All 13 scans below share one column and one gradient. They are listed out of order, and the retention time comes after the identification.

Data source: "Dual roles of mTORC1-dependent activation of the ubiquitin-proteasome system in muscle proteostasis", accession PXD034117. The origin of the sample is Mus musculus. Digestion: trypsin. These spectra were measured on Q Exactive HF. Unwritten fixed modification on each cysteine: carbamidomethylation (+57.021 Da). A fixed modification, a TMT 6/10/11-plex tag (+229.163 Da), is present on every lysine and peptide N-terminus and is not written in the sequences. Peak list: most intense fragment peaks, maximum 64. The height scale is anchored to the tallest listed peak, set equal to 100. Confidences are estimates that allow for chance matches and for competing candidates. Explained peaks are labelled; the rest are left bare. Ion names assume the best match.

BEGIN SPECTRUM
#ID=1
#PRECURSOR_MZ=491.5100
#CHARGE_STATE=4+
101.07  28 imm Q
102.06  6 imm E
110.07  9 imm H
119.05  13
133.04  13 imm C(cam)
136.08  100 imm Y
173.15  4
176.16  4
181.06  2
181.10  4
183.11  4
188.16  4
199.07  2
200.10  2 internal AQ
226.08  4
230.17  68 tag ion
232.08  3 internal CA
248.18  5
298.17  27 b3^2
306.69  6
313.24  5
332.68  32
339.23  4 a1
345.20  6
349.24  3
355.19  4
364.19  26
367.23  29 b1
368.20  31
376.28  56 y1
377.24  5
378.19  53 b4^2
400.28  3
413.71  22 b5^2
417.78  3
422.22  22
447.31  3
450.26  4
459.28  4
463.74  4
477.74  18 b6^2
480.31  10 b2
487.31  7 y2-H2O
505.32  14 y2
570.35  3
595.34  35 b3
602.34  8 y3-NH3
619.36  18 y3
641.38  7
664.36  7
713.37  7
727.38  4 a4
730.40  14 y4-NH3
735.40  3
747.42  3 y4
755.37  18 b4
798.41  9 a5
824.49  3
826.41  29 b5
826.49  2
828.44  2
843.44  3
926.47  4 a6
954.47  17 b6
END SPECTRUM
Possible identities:
- HIDCAQVYQNEK (confidence 0.99)
Elution time: 29.7 minutes

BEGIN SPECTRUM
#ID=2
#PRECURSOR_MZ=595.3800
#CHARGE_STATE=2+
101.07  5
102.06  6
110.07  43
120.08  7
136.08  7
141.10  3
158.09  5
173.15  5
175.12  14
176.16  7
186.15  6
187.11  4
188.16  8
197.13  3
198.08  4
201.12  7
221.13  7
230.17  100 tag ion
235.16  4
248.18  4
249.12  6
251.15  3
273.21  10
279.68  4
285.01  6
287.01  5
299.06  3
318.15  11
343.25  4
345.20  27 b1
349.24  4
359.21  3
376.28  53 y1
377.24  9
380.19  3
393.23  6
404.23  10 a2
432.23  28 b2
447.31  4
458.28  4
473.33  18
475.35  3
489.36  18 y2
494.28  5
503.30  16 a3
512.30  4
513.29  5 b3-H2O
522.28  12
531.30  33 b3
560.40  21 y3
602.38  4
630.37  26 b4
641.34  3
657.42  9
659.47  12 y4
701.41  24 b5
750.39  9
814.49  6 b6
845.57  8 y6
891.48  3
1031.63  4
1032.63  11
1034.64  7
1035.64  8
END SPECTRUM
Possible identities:
- DSVVALK (confidence 0.90)
Elution time: 45.8 minutes

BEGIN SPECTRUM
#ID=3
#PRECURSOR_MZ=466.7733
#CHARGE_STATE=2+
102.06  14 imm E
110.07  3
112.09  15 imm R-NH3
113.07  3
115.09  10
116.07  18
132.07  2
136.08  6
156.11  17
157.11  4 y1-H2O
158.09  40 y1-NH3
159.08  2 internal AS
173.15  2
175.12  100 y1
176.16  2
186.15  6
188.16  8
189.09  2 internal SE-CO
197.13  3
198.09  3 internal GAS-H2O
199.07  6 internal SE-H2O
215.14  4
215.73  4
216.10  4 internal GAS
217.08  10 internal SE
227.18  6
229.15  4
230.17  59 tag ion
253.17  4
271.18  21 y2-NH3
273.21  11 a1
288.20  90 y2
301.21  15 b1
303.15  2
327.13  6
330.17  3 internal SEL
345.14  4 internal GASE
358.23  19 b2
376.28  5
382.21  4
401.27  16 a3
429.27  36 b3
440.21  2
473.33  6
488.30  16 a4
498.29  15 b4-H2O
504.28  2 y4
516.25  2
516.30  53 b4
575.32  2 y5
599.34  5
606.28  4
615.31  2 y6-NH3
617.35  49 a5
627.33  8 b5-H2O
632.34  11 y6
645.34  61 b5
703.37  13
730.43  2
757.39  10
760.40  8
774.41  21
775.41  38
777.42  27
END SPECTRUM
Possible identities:
- AGASELR (confidence 0.99)
Elution time: 20.9 minutes

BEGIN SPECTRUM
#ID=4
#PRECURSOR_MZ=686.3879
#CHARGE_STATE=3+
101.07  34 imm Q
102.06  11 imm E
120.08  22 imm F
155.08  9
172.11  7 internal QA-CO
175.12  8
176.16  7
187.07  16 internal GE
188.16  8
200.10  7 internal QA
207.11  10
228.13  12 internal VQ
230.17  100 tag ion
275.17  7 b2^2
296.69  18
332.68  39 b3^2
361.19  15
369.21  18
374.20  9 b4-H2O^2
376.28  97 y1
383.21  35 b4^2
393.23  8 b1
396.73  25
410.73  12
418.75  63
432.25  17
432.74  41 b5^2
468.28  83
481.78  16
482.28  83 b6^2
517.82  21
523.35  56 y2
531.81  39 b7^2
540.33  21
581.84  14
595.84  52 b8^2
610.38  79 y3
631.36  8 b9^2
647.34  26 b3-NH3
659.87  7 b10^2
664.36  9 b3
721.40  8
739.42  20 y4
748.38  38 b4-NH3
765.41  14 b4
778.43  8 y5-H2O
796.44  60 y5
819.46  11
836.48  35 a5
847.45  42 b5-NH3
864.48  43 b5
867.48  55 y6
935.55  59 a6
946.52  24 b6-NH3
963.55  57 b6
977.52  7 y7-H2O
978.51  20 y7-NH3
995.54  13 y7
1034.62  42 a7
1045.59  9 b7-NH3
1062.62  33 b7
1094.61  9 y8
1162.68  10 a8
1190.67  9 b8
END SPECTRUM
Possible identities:
- YRDTVVVQAGESFK (confidence 0.99)
Elution time: 46.5 minutes

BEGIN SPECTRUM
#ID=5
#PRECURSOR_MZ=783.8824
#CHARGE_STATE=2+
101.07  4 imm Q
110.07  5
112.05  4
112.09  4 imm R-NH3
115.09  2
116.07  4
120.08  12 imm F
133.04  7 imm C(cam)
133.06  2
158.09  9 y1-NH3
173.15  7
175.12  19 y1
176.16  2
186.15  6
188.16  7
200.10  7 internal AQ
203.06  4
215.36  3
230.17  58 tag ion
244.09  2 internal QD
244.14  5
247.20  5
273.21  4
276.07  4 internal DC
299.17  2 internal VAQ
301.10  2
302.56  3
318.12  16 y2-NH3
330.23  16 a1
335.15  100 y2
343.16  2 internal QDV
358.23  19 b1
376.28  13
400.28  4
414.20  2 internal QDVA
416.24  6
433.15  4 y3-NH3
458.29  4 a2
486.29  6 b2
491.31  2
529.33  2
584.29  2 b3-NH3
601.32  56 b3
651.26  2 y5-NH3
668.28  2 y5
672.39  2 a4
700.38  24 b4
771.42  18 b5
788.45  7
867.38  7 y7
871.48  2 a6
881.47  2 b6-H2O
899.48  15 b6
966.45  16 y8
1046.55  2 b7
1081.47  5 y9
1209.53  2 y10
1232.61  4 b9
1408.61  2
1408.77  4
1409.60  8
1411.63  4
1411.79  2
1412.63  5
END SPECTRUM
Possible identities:
- QQDVAQFADCR (confidence 0.99)
Elution time: 34.1 minutes

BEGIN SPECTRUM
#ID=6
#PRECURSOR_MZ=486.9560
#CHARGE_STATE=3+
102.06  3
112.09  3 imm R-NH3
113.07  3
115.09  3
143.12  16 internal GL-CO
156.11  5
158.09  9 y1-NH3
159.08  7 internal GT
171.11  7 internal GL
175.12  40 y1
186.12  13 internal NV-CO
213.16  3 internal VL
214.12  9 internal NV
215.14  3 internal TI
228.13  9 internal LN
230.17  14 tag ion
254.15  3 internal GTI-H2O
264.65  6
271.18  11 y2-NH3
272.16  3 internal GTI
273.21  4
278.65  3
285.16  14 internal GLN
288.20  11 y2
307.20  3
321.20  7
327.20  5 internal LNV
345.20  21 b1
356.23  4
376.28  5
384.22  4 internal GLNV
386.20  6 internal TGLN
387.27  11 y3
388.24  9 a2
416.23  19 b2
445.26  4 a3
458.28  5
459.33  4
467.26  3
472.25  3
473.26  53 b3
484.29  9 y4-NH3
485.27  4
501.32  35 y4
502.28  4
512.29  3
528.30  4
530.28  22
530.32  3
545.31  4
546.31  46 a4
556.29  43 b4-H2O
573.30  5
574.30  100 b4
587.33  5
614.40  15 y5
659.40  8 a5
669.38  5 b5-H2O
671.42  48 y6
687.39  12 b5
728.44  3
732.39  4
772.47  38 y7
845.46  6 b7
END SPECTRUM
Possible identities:
- DAGTITGLNVLR (confidence 0.99)
Elution time: 60.2 minutes

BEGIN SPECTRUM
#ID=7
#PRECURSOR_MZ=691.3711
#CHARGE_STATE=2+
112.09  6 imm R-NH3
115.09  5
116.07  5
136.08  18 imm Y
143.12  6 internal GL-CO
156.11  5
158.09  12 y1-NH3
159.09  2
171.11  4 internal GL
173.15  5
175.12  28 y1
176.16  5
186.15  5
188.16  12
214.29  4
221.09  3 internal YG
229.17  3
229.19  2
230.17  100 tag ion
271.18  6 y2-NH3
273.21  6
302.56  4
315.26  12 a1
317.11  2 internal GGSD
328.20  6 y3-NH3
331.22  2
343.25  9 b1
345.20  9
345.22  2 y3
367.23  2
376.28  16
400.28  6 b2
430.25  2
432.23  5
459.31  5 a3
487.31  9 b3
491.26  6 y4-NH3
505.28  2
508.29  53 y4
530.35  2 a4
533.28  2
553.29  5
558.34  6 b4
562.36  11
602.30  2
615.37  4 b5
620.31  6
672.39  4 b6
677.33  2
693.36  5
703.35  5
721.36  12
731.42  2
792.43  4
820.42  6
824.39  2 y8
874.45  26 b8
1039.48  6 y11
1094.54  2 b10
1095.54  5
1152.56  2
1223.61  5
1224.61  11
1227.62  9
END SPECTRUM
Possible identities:
- LGSAGGSDYGLR (confidence 0.99)
Elution time: 37.7 minutes

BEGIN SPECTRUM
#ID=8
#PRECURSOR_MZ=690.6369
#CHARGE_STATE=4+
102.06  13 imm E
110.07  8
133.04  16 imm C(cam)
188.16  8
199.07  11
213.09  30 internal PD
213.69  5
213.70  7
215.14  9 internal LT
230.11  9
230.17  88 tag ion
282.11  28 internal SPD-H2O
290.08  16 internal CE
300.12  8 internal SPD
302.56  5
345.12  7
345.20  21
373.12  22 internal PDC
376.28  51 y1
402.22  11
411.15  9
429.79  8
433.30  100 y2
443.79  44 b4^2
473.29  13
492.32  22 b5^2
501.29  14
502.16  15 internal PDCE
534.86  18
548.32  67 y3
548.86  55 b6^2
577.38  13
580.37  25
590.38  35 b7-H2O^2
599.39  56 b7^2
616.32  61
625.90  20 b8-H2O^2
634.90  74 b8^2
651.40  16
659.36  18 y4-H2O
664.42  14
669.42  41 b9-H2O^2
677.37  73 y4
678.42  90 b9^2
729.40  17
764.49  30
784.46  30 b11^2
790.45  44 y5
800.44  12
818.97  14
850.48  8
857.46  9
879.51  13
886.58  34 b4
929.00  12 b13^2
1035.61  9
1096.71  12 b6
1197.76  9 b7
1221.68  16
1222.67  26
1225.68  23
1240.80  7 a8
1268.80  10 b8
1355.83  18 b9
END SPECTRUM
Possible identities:
- LKGEPLTASPDCEIIEDGK (confidence 0.99)
Probably co-isolated: DGVDLAGFK (2+), giving b2 402.22 | b3 501.29 | y3 580.37 | b4 616.32 | y4 651.40 | b5 729.40 | y5 764.49 | b6 800.44 | b7 857.46 | y6 879.51 | y8 1035.61
Elution time: 58.8 minutes

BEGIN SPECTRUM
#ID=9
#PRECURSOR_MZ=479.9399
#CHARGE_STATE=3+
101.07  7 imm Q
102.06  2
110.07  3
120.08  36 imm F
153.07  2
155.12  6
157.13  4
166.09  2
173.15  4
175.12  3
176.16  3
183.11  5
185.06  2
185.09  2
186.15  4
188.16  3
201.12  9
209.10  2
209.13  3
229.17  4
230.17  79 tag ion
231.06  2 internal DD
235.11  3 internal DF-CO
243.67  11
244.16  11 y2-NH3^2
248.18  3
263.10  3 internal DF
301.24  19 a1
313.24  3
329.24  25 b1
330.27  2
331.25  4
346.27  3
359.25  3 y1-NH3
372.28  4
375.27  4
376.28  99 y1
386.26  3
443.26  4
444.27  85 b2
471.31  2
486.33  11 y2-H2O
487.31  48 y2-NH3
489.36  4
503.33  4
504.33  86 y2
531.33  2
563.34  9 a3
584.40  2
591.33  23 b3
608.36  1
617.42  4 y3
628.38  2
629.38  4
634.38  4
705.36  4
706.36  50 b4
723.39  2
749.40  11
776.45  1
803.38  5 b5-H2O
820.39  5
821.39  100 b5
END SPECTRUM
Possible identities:
- VDFDDIQK (confidence 0.99)
Elution time: 58.1 minutes

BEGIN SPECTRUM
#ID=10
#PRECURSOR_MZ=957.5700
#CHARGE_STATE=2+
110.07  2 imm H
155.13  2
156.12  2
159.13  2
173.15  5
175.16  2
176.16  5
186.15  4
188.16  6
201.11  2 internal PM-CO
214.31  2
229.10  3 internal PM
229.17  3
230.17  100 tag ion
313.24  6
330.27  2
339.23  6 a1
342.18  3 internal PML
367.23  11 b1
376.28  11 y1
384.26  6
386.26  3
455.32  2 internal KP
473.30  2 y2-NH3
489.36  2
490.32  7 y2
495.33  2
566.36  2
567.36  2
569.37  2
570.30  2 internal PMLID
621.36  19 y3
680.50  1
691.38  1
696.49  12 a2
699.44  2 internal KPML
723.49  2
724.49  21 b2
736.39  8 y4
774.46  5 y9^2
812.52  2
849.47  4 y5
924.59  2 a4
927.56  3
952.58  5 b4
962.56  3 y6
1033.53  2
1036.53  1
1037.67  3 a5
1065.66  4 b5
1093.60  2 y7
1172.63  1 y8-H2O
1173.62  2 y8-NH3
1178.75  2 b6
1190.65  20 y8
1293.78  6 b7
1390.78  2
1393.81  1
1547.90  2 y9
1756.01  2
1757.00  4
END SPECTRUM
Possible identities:
- HKPMLIDMNK (confidence 0.99)
Elution time: 39.7 minutes

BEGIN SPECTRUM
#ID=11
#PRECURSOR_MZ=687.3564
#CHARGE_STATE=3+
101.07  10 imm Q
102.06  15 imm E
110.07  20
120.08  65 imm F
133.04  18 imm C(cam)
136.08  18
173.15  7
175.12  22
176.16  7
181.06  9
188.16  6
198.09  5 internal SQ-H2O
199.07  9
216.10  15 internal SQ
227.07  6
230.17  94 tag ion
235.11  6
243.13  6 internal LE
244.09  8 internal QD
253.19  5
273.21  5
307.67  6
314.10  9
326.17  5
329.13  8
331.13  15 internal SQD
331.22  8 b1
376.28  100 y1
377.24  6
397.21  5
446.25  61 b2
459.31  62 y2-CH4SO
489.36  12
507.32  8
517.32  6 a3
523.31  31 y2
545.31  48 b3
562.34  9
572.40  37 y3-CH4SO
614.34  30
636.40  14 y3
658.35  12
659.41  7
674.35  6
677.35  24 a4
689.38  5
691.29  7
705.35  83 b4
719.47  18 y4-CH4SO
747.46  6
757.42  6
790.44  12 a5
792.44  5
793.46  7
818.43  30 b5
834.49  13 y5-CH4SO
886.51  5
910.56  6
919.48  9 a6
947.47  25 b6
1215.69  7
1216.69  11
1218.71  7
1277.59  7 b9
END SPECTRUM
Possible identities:
- TDVCLESQDFLM[Oxidation]K (confidence 0.99)
Elution time: 67.2 minutes

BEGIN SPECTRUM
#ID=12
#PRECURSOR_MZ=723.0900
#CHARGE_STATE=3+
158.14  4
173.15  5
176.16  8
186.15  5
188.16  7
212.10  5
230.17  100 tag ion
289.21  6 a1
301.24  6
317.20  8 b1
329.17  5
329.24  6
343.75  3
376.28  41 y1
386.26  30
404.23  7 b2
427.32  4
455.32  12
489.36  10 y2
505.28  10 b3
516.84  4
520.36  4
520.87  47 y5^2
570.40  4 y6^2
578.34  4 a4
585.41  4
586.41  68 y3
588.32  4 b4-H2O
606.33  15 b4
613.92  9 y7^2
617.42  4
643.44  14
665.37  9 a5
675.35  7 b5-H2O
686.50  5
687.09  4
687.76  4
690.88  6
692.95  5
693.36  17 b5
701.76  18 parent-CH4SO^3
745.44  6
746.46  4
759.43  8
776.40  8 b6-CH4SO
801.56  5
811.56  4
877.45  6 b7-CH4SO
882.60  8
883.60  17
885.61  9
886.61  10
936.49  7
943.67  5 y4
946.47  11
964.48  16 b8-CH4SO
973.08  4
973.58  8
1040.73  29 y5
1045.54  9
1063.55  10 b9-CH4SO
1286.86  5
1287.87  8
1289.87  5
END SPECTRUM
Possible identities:
- SSTTSM[Oxidation]TSVPKPLK (confidence 0.90)
Elution time: 33.4 minutes

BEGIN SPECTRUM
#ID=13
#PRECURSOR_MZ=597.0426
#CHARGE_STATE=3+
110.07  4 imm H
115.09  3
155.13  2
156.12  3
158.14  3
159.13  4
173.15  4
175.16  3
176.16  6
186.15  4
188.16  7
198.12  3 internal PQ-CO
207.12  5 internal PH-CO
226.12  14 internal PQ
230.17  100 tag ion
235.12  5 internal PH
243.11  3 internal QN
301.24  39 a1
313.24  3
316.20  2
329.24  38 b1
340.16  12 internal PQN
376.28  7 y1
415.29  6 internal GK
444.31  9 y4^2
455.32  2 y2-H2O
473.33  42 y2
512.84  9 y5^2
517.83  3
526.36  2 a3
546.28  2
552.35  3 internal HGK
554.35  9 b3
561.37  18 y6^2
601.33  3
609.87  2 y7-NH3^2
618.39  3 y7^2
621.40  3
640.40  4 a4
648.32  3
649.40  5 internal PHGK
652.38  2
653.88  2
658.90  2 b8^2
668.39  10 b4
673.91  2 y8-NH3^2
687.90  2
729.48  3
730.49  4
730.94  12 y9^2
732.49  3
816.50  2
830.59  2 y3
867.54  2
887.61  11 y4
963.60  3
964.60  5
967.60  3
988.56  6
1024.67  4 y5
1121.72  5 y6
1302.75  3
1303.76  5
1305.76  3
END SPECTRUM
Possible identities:
- VPQNPHGKPK (confidence 0.99)
Elution time: 22.5 minutes